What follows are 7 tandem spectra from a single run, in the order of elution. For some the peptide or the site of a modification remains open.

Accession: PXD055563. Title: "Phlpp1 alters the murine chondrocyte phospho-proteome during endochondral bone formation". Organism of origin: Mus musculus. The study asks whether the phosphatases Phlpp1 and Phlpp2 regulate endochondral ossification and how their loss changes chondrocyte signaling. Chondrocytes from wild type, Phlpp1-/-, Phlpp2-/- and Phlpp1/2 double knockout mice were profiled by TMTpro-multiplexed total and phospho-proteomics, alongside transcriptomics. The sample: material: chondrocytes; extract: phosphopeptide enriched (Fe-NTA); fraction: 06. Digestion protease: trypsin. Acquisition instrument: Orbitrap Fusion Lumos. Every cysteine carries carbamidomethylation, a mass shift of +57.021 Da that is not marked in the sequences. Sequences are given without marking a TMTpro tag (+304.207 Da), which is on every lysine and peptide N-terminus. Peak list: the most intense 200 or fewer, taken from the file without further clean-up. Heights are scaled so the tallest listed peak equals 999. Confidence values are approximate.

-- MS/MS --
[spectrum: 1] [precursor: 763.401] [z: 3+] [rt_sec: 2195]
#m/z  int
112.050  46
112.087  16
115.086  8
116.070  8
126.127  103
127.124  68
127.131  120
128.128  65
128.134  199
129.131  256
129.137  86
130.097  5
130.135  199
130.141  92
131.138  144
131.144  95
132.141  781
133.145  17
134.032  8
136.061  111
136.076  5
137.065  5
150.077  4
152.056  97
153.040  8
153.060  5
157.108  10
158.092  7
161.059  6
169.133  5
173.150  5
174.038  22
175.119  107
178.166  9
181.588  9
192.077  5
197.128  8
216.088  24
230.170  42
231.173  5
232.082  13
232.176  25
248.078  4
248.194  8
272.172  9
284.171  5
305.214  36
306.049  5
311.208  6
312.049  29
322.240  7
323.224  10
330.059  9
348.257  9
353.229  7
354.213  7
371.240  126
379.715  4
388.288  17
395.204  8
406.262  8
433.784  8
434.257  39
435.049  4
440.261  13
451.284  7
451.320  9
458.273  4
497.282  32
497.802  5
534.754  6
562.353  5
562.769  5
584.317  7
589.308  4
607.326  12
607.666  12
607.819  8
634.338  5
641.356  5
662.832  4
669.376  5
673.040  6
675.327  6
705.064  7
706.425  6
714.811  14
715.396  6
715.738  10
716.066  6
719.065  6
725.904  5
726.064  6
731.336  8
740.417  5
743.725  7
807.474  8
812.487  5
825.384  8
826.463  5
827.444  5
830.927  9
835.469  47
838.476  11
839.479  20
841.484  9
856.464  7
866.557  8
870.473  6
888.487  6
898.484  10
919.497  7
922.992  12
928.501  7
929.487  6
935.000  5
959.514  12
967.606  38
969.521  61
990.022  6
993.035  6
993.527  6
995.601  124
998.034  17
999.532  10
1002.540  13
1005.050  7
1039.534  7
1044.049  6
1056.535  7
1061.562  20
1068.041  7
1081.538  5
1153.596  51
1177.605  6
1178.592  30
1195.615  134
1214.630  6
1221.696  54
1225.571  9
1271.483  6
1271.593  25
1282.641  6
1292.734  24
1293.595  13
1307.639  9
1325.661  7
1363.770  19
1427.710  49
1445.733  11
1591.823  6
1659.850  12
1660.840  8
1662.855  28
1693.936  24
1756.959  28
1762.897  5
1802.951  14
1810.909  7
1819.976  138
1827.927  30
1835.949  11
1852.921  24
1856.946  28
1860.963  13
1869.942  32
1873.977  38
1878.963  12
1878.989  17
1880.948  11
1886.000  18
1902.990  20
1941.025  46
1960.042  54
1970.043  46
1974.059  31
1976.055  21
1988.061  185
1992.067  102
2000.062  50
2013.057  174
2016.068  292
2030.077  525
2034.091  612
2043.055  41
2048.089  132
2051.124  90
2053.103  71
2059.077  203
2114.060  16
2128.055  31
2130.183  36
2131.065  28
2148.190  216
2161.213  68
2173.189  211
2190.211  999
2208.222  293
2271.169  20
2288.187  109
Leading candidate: EKEPEAASSRGS[+79.9663]PVR, probability 0.95
Modifications: phosphorylation on S12 | Observed mass: 2287.181 Da
Fragment matches: y1 +R 175.119, y3 +PV 371.240, y12 1293.595, b1 +E 434.257, b2 +K 866.557, b2 2+ 433.784, b3 +E 995.601, b5 +PE 1221.696, b6 +A 1292.734, b7 +A 1363.770, b8 2+ +S 725.904, b10 +SR 1693.936, b14 2114.060, y1-H2O 157.108, y1-NH3 158.092, y3-H2O 353.229, y3-NH3 354.213, y4-H3PO4 440.261, y5-H3PO4 497.282, y7-H3PO4 740.417, y8-H3PO4 827.444, y9-H3PO4 898.484, y10-H3PO4 969.521, y12-H3PO4 1195.615, y13-H3PO4 2+ 662.832, y14-H3PO4 1756.959, b12-H3PO4 1819.976, a1 406.262, a3 967.606, precursor 2288.187, imm R-NH3 112.087, intact tag 305.214, reporter 126.127, reporter 127.124, reporter 127.131, reporter 128.128, reporter 128.134, reporter 129.131, reporter 129.137, reporter 130.135, reporter 130.141, reporter 131.138, reporter 131.144, reporter 132.141, reporter 133.145

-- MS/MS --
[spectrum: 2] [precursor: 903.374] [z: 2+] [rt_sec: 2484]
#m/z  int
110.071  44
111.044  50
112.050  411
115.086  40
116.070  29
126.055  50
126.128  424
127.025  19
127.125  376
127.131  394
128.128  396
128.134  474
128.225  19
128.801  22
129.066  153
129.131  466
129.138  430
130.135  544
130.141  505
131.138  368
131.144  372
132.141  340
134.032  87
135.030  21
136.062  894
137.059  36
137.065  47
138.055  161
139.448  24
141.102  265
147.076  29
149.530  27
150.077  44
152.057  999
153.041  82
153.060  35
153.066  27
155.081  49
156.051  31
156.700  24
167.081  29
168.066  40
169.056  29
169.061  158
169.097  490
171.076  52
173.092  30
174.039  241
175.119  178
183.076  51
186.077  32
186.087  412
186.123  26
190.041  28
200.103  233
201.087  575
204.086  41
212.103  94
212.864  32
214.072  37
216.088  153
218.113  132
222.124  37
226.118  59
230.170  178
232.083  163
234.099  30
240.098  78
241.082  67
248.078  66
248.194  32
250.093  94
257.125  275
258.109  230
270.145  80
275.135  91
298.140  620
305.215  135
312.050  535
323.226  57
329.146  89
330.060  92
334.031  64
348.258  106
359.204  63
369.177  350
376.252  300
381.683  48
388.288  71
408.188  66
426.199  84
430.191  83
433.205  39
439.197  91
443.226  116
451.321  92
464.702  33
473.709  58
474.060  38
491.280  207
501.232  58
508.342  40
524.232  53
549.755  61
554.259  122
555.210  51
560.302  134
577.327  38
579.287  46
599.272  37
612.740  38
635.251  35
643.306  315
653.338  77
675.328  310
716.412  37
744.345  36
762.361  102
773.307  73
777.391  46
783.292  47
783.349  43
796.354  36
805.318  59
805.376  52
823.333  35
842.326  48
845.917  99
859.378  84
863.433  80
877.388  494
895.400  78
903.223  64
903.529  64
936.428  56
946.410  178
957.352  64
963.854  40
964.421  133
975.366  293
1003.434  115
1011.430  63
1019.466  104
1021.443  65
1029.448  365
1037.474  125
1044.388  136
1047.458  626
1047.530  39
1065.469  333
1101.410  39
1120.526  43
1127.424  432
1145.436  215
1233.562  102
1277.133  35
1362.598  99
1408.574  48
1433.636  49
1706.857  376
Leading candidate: ADS[+79.9663]DSDSTPAEAGQA, probability 0.99
Modifications: phosphorylation on S3 | Observed mass: 1804.733 Da
Fragment matches: y2 +QA 218.113, y3 +G 275.135, y7 643.306, y10 +DST 946.410, b1 +A 376.252, b2 +D 491.280, b4 +S[+79.9663]D 773.307, b6 +SD 975.366, y2-H2O 200.103, y2-NH3 201.087, y3-H2O 257.125, y3-NH3 258.109, y4-NH3 329.146, b3-H3PO4 560.302, b4-H3PO4 675.328, b5-H3PO4 762.361, b5-H2O 842.326, b6-H3PO4 877.388, b6-H2O 957.352, b7-H3PO4 964.421, b7-H2O 1044.388, b8-H3PO4 1065.469, b8-H2O 1145.436, b10-H3PO4 1233.562, b11-H3PO4 1362.598, b12-H3PO4 1433.636, a1 348.258, TPA internal 270.145, PAE internal 298.140, PAEA internal 369.177, PAEAG internal 426.199, PAEAGQ internal 554.259, intact tag 305.215, reporter 126.128, reporter 127.125, reporter 127.131, reporter 128.128, reporter 128.134, reporter 129.131, reporter 129.138, reporter 130.135, reporter 130.141, reporter 131.138, reporter 131.144, reporter 132.141

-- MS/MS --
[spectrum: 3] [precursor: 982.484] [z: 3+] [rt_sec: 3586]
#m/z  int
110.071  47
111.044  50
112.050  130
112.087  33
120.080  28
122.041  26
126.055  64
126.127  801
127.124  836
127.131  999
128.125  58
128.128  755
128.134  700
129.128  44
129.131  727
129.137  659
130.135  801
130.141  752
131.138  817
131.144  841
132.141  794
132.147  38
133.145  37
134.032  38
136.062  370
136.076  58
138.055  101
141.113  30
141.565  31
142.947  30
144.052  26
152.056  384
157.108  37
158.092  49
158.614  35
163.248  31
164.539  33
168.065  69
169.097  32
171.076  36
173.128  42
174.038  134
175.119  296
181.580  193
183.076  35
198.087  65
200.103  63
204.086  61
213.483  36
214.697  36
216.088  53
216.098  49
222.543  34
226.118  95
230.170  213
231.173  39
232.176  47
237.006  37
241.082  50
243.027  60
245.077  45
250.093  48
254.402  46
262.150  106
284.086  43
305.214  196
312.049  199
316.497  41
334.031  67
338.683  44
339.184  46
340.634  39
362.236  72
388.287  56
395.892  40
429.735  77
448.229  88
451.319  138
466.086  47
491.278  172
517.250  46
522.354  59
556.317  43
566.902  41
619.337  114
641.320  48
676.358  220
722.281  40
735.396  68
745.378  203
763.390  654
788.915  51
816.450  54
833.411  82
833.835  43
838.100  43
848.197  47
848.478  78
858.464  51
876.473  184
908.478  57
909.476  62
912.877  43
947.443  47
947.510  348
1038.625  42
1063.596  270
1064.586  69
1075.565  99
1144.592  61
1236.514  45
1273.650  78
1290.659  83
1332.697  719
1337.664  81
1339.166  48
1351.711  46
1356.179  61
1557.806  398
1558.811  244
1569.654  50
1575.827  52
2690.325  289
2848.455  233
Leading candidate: GEQGSLAQSQPQPGDKNS[+79.9663]WSR, probability 0.99
Modifications: phosphorylation on S18 | Observed mass: 2944.430 Da
Fragment matches: y1 +R 175.119, y2 +S 262.150, y3 +W 448.229, b1 +G 362.236, b2 +E 491.278, b3 +Q 619.337, b4 +G 676.358, b5 +S 763.390, b6 +L 876.473, b7 +A 947.510, b8 +Q 1075.565, b10 +SQ 1290.659, y1-H2O 157.108, y1-NH3 158.092, y4-H3PO4 517.250, y6-H3PO4 1063.596, y9-H3PO4 1332.697, y11-H3PO4 1557.806, b5-H2O 745.378, b6-H2O 858.464, b9-H2O 1144.592, a5 735.396, a6 848.478, QS-H2O internal 198.087, AQ internal 200.103, QS internal 216.098, QP internal 226.118, PGDKN internal 816.450, imm R-NH3 112.087, intact tag 305.214, reporter 126.127, reporter 127.124, reporter 127.131, reporter 128.125, reporter 128.128, reporter 128.134, reporter 129.128, reporter 129.131, reporter 129.137, reporter 130.135, reporter 130.141, reporter 131.138, reporter 131.144, reporter 132.141, reporter 132.147, reporter 133.145, y11-H3PO4 iso1 1558.811

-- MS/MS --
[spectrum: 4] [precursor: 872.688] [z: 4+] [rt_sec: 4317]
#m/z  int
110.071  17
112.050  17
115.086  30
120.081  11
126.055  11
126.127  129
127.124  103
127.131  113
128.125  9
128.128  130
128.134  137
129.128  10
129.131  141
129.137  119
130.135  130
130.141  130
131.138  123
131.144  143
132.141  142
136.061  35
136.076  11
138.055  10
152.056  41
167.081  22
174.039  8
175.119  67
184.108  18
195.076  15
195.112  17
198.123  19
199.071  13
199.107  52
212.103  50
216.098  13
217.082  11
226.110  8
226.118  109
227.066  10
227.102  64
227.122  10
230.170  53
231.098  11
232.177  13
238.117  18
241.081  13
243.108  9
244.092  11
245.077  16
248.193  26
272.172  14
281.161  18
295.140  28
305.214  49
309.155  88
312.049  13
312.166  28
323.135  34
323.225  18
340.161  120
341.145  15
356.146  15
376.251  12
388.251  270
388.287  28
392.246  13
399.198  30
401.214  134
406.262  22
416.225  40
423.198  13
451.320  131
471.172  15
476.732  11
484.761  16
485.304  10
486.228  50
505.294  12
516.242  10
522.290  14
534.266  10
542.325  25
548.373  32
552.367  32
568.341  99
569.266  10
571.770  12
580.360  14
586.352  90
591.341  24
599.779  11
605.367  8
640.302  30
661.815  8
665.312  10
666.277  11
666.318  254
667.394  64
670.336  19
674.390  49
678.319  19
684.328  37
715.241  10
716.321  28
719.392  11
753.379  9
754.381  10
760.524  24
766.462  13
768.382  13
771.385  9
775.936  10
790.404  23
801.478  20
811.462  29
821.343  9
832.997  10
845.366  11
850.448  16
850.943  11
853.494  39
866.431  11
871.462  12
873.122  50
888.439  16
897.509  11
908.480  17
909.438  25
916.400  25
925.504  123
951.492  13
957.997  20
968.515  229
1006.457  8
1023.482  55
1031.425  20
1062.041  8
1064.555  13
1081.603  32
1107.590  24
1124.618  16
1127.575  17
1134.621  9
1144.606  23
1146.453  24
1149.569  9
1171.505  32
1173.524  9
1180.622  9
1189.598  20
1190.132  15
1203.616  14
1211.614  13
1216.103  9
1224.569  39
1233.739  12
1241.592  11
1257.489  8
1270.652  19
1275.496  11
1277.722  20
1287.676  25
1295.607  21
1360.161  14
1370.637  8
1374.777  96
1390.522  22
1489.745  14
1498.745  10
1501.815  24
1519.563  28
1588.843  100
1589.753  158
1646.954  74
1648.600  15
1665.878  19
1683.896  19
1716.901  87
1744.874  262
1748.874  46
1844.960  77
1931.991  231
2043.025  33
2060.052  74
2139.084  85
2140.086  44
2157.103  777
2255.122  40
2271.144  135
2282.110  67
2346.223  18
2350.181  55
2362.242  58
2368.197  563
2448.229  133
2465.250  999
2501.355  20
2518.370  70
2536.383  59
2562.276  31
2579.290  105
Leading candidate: T[+79.9663]PTPQNPPNPQSQQSTLYRPPSSLAPGSR, probability 0.85; or TPT[+79.9663]PQNPPNPQSQQSTLYRPPSSLAPGSR, probability 0.10
Modifications: phosphorylation on T1 | Observed mass: 3486.723 Da
Fragment matches (best match): y1 +R 175.119, y4 +PGS 416.225, y10 968.515, y10 2+ 484.761, y11 +R 1124.618, y12 +Y 1287.676, y14 +TL 1501.815, y15 +S 1588.843, y16 +Q 1716.901, y17 +Q 1844.960, y18 +S 1931.991, y19 +Q 2060.052, y20 +P 2157.103, y21 +N 2271.144, y22 +P 2368.197, y23 +P 2465.250, y24 +N 2579.290, b1 +T[+79.9663] 486.228, b3 +PT 684.328, b5 +PQ 909.438, b6 +N 1023.482, y4-NH3 399.198, y10-NH3 951.492, y11-NH3 1107.590, y12-NH3 1270.652, y16-NH3 2+ 850.448, y19-NH3 2043.025, y20-H2O 2139.084, y22-H2O 2350.181, y23-NH3 2448.229, y24-NH3 2562.276, b2-H3PO4 485.304, b3-H3PO4 586.352, b3-H2O 666.318, b5-H3PO4 811.462, b6-H3PO4 925.504, b6-NH3 1006.457, b19-H3PO4 2+ 1211.614, NP-CO internal 184.108, PP internal 195.112, PQ-CO internal 198.123, PT internal 199.107, NP internal 212.103, QS internal 216.098, PQ internal 226.118, QN internal 243.108, NPP internal 309.155, PQN internal 340.161, NPPN internal 423.198, PQNPP internal 534.266, PQSQQ internal 569.266, imm Y 136.076, intact tag 305.214, reporter 126.127, reporter 127.124, reporter 127.131, reporter 128.125, reporter 128.128, reporter 128.134, reporter 129.128, reporter 129.131, reporter 129.137, reporter 130.135, reporter 130.141, reporter 131.138, reporter 131.144, reporter 132.141, PQ internal iso1 227.122, y16-NH3 2+ iso1 850.943, y20-H2O iso1 2140.086

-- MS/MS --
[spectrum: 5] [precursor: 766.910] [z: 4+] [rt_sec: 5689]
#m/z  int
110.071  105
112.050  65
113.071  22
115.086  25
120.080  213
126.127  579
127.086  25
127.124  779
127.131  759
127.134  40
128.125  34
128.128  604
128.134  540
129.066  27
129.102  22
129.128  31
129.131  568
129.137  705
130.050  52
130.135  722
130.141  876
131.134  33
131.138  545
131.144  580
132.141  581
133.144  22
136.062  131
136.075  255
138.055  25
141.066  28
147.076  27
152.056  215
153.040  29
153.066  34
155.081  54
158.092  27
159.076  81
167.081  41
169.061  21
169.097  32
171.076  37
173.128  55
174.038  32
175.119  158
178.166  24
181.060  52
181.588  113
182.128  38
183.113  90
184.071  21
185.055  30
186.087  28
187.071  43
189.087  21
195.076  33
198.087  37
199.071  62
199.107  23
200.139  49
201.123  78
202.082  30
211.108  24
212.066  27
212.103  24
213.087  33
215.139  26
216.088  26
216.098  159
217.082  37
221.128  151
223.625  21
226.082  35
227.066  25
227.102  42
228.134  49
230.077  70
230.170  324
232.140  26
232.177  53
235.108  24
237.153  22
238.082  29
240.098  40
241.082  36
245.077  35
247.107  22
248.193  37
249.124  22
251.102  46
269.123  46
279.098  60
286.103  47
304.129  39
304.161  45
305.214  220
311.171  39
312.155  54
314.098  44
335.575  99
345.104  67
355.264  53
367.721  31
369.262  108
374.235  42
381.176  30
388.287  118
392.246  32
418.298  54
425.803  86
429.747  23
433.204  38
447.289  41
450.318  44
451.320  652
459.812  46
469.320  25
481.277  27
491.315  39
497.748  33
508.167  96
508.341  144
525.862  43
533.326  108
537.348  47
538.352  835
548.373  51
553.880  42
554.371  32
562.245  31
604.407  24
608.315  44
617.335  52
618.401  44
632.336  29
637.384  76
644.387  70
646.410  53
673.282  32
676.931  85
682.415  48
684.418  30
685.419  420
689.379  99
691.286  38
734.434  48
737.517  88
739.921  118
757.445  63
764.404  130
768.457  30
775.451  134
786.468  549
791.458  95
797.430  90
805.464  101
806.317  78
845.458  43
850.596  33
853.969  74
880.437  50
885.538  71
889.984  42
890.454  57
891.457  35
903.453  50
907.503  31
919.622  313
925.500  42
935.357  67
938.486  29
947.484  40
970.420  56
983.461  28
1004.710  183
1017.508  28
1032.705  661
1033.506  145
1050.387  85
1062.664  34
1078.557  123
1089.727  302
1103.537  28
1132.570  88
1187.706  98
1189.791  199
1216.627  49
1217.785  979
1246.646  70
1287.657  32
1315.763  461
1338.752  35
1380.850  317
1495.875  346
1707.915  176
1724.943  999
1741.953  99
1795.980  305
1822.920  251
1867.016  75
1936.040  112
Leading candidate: KLS[+79.9663]IGQYDNDAASQVTFSK, probability 0.99
Modifications: phosphorylation on S3 | Observed mass: 3063.611 Da
Fragment matches: y1 +K 451.320, y2 +S 538.352, y3 +F 685.419, y4 +T 786.468, y5 +V 885.538, b1 +K 737.517, b1 2+ 369.262, b2 +L 850.596, b2 2+ 425.803, b5 +S[+79.9663]IG 1187.706, b6 +Q 1315.763, b7 2+ +Y 739.921, b8 2+ +D 797.430, b10 +ND 1822.920, b11 2+ +A 947.484, y4-H2O 768.457, b3-H3PO4 919.622, b4-H3PO4 1032.705, b5-H3PO4 1089.727, b6-H3PO4 1217.785, b7-H3PO4 1380.850, b8-H3PO4 1495.875, b9-H3PO4 2+ 805.464, b10-H3PO4 1724.943, b10-NH3 2+ 903.453, b11-H3PO4 1795.980, b11-H2O 2+ 938.486, b12-H3PO4 1867.016, b13-H2O 2+ 1017.508, AS-H2O internal 141.066, GQ-CO internal 158.092, AS internal 159.076, VT-CO internal 173.128, VT-H2O internal 183.113, GQ internal 186.087, DA internal 187.071, SQ-H2O internal 198.087, QV-CO internal 200.139, VT internal 201.123, DN-CO internal 202.082, SQ internal 216.098, TF-CO internal 221.128, QV internal 228.134, DN internal 230.077, FS internal 235.108, TF internal 249.124, YD-CO internal 251.102, YD internal 279.098, DND internal 345.104, YDND internal 508.167, imm F 120.080, imm Y 136.075, intact tag 305.214, reporter 126.127, reporter 127.124, reporter 127.131, reporter 127.134, reporter 128.125, reporter 128.128, reporter 128.134, reporter 129.128, reporter 129.131, reporter 129.137, reporter 130.135, reporter 130.141, reporter 131.134, reporter 131.138, reporter 131.144, reporter 132.141, reporter 133.144

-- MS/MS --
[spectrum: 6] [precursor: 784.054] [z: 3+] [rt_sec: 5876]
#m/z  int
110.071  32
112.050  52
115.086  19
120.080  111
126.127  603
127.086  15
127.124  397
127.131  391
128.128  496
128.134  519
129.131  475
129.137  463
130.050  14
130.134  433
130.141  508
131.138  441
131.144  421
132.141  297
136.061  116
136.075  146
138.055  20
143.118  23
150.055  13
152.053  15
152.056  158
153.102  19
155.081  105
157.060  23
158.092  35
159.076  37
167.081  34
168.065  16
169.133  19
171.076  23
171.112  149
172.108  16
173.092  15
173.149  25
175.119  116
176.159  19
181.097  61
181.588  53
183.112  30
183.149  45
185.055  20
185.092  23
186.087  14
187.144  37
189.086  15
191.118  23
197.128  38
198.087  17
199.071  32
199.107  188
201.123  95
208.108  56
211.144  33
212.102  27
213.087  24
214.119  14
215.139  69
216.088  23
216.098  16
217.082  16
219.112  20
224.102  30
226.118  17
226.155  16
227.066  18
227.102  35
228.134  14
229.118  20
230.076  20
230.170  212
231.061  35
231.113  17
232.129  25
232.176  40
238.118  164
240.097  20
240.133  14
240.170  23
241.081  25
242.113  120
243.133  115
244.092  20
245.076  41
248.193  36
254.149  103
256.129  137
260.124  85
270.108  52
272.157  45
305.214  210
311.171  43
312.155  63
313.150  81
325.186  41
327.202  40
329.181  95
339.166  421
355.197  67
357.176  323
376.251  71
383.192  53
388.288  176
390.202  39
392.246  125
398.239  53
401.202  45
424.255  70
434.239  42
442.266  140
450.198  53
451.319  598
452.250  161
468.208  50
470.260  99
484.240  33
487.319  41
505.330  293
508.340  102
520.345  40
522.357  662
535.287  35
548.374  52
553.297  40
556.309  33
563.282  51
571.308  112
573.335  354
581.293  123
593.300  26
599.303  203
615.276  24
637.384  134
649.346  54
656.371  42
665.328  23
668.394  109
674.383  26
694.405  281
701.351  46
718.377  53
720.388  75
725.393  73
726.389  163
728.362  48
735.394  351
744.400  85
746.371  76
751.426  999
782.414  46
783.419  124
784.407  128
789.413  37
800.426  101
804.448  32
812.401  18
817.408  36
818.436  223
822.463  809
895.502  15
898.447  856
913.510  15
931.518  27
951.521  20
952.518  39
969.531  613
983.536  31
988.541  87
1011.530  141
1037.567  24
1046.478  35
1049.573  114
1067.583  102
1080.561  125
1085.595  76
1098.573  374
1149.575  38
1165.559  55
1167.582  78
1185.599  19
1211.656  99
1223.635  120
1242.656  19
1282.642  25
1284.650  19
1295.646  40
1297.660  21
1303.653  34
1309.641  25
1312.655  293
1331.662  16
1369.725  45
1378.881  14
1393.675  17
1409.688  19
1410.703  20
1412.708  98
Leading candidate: SIYDDISS[+79.9663]PGLGSTPLTSR, probability 0.80; or SIYDDIS[+79.9663]SPGLGSTPLTSR, probability 0.15
Observed mass: 2349.140 Da
Fragment matches (best match): y1 +R 175.119, y5 573.335, y6 +T 674.383, y8 +GS 818.436, y9 +L 931.518, y10 +G 988.541, y11 +P 1085.595, b1 +S 392.246, b2 +I 505.330, b3 +Y 668.394, b5 +DD 898.447, b6 +I 1011.530, y1-NH3 158.092, y5-NH3 556.309, y6-H2O 656.371, y6-NH3 2+ 329.181, y8-H2O 800.426, y9-H2O 913.510, y11-H2O 1067.583, b2-H2O 487.319, b7-H2O 1080.561, b8-H3PO4 1167.582, a6 983.536, GLG internal 228.134, PGLG internal 325.186, imm Y 136.075, intact tag 305.214, reporter 126.127, reporter 127.124, reporter 127.131, reporter 128.128, reporter 128.134, reporter 129.131, reporter 129.137, reporter 130.134, reporter 130.141, reporter 131.138, reporter 131.144, reporter 132.141

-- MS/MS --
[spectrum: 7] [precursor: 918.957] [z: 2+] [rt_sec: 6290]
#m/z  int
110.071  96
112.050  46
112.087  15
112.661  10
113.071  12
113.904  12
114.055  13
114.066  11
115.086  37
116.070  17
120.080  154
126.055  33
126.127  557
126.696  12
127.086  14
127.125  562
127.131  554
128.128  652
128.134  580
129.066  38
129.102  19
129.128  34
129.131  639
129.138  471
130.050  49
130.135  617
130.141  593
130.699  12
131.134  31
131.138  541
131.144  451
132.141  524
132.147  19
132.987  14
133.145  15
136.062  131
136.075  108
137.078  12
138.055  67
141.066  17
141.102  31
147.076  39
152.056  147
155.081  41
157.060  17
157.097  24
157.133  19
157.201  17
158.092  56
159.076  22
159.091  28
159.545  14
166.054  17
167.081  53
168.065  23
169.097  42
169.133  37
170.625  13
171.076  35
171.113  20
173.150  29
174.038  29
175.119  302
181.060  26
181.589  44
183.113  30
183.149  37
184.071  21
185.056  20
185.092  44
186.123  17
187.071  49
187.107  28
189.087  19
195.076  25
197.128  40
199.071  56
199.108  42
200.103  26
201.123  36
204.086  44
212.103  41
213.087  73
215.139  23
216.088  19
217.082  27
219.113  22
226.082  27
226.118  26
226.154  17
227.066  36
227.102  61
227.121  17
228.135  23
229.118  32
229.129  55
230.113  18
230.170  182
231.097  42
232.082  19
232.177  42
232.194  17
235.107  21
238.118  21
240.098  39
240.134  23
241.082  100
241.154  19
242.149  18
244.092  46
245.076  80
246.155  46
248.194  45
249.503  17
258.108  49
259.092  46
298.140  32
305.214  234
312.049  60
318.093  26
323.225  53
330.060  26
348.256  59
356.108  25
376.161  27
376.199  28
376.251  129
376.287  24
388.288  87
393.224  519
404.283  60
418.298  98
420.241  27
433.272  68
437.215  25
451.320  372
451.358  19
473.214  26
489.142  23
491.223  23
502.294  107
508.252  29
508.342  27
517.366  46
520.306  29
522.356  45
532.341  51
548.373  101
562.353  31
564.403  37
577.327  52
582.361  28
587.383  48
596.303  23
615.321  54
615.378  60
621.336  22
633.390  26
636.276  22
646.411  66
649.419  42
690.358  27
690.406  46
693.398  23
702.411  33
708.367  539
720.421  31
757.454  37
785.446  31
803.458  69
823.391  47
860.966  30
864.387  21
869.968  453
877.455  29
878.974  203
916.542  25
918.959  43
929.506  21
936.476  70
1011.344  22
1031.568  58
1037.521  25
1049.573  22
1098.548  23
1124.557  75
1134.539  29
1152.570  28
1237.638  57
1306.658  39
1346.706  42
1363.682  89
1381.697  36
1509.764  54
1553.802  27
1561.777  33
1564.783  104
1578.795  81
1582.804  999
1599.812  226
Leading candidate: AGS[+79.9663]ISTLDSLDFAR, probability 0.95
Modifications: phosphorylation on S3 | Observed mass: 1835.899 Da
Fragment matches: y1 +R 175.119, y2 +A 246.155, y3 +F 393.224, y4 +D 508.252, y5 +L 621.336, y6 +S 708.367, y7 +D 823.391, y8 +L 936.476, y9 +T 1037.521, y10 +S 1124.557, y11 +I 1237.638, b1 +A 376.251, b2 +G 433.272, y1-NH3 158.092, y2-NH3 229.129, y3-NH3 376.199, y4-NH3 491.223, y6-H2O 690.358, y12-H3PO4 1306.658, y13-H3PO4 1363.682, b3-H3PO4 502.294, b4-H3PO4 615.378, b5-H3PO4 702.411, b6-H3PO4 803.458, b7-H3PO4 916.542, b8-H3PO4 1031.568, b11-H3PO4 1346.706, a1 348.256, precursor-H3PO4 2+ 869.968, precursor 2+ 918.959, imm R-NH3 112.087, imm F 120.080, intact tag 305.214, reporter 126.127, reporter 127.125, reporter 127.131, reporter 128.128, reporter 128.134, reporter 129.128, reporter 129.131, reporter 129.138, reporter 130.135, reporter 130.141, reporter 131.134, reporter 131.138, reporter 131.144, reporter 132.141, reporter 132.147, reporter 133.145